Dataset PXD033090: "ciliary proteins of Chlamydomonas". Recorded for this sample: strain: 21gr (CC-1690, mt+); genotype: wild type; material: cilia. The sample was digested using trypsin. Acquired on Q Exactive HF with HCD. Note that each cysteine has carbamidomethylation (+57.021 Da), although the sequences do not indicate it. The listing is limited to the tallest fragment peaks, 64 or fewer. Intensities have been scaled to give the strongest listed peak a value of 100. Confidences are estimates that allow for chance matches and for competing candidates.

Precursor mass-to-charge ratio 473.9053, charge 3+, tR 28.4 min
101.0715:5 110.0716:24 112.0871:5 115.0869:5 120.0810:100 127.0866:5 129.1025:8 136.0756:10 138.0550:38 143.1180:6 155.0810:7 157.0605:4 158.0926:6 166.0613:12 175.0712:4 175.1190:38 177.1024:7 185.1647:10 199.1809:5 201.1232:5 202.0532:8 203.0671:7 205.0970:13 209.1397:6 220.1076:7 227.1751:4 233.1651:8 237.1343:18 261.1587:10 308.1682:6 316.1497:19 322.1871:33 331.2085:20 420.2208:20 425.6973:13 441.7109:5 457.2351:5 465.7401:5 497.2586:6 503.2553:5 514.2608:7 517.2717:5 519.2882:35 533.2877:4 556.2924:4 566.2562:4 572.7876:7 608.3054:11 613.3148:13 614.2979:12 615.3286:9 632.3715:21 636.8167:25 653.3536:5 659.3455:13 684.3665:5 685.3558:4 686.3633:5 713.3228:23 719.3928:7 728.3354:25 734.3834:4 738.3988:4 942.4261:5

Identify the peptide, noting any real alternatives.
FGAVDRN[Deamidated]GVGDGVR
Confidence: confident
Alternative assignments: none

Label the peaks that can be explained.
mz,ion
175.1190,y1 +R
331.2085,y3 +GV
503.2553,y5 +GD
659.3455,y7 +GV
465.7401,y9²⁺ +RN[Deamidated]
572.7876,y11²⁺ +VD
608.3054,y12²⁺ +A
636.8167,y13²⁺ +G
205.0970,b2 +FG
158.0926,y1-NH3
177.1024,a2
112.0871,imm R-NH3
120.0810,imm F

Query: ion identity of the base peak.
Assignment for m/z 120.0810: imm F, i.e. the immonium ion of phenylalanine.